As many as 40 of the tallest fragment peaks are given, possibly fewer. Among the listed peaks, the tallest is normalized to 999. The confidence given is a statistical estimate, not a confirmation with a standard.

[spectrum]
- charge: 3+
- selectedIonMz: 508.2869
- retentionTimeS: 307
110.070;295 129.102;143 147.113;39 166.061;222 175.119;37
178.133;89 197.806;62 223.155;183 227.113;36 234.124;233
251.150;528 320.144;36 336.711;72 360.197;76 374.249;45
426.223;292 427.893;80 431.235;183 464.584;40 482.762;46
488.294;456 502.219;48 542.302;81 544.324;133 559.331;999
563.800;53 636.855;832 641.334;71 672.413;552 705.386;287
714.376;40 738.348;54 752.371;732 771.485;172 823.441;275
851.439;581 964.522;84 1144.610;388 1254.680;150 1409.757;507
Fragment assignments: -
Matches: unassigned

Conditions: Sample organism: Sordaria macrospora. Recorded for this sample: strain: R19027 (wild type); genotype: wild type; genome: PRJNA391581; material: mycelium; time: 7 days; medium: BMM liquid medium; method: trypsin digestion, pH 8. Proteolytic enzyme: trypsin.